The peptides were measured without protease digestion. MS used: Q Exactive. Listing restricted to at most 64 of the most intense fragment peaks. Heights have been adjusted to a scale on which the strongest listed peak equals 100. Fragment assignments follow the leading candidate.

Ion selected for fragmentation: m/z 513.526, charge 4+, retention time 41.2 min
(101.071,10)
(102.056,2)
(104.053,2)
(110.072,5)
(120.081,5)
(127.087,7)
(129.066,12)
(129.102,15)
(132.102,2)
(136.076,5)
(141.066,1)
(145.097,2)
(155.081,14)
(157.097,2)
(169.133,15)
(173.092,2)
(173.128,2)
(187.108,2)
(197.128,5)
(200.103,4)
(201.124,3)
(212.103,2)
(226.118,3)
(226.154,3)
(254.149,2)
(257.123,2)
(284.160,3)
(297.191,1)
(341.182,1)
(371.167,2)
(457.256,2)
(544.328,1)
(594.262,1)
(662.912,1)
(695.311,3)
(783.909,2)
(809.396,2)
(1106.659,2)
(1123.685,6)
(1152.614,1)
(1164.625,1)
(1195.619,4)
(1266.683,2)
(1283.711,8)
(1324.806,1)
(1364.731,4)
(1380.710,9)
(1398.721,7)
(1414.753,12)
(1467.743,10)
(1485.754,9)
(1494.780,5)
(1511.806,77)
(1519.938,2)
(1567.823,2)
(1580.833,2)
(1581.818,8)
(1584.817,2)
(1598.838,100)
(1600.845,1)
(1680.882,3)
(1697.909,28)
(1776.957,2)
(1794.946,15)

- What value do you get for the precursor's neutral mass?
  Mass (neutral) 2050.075 Da, computed as (m/z − 1.00728) × 4.

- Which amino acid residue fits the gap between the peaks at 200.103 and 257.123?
  The two peaks differ by 57.020; this matches glycine (G), residue mass 57.021.

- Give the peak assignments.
  132.102: y1 +I | 544.328: y4 +HFK | 1123.685: y9 | 1283.711: y10 +C(+57.02) | 1414.753: y11 +M | 1511.806: y12 +P | 1598.838: y13 +S | 1697.909: y14 +V | 1794.946: y15 +P | 129.066: b2 +GA | 200.103: b3 +A | 257.123: b4 +G | 1106.659: y9-NH3 | 1266.683: y10-NH3 | 1494.780: y12-NH3 | 1580.833: y13-H2O | 1581.818: y13-NH3 | 1680.882: y14-NH3 | 1776.957: y15-H2O | 101.071: a2 | 127.087: GP-CO internal | 155.081: GP internal | 169.133: PV-CO internal | 187.108: VS internal | 197.128: PV internal | 226.118: AGP internal | 254.149: GPV internal | 284.160: PVS internal | 341.182: GPVS internal | 104.053: immonium M | 110.072: immonium H | 120.081: immonium F

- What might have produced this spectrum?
  GAAGPVSPMC(+57.02)PGRIRHFKI [high]

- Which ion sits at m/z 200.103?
  The m/z 200.103 peak is b3, meaning the first 3 residues (GAA), charge 1+.